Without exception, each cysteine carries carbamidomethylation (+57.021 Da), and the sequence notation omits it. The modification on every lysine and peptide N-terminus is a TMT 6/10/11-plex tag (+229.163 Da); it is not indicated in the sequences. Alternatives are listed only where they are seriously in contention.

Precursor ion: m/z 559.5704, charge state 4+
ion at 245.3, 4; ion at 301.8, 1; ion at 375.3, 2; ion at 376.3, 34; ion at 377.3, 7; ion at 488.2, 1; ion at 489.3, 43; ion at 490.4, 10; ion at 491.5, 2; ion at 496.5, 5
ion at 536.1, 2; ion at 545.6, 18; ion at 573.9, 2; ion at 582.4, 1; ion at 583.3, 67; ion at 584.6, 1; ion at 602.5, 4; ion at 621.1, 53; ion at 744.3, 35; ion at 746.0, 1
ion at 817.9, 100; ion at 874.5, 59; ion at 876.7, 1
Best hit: FDLQVEHPYQFLLK
Probability correct: 0.90
PTMs: only the fixed ones | Cleavages seen: 4 of 13 | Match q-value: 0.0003 | Source protein: Cyclin-K (CCNK, O75909) | Position in protein: 153-166 | Species: Homo sapiens | Precursor neutral mass: 2234.252 Da
Peaks accounted for:
- y2^2+, 245.3
- y1, 376.3
- y2, 489.3
- y2 isotope, 490.4
- b11^3+, 545.6
- y3, 602.5
- b10^2+, 744.3
- b11^2+, 817.9

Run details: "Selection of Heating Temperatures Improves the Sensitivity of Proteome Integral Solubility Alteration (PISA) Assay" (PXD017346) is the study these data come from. The sample is from Homo sapiens. Recorded for this sample: material: cell line lysate. Protease: trypsin. MS instrument: Orbitrap Fusion | fragmentation: CID. Fragment masses are of low resolution, good to about 0.5 m/z.